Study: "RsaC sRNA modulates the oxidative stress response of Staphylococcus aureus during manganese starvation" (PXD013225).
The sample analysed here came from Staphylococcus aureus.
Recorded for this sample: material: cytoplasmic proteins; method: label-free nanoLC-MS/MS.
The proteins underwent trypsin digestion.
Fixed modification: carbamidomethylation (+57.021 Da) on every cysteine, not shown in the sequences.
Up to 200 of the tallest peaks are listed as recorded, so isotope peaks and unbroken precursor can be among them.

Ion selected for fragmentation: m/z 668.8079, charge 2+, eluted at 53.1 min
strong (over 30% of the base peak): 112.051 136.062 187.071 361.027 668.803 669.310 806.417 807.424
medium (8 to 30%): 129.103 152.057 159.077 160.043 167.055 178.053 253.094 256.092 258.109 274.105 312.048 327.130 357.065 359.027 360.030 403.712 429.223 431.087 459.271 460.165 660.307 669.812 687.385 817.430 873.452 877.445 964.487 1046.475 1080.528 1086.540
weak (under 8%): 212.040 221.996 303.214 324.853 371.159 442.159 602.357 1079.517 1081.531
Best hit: DAADSAPSFGDRK
Conf.: 99%
Calculated monoisotopic mass: 1335.6055 Da; Precursor error: -3.2 ppm; Share of listed intensity explained: 39%; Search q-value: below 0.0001; Precursor neutral mass: 1335.601 Da
Peaks accounted for:
y1-H2O: 129.103
a2: 159.077
b2: 187.071
internal-ADS-H2O: 256.092
b3: 258.109
internal-ADS: 274.105
y2: 303.214
internal-DSAP: 371.159
y7²⁺: 403.712
b5-H2O: 442.159
b5: 460.165
internal-PSFGDR: 660.307
y7: 806.417
y7+i: 807.424
y9: 964.487
y10: 1079.517
y10+i: 1080.528
y10+2i: 1081.531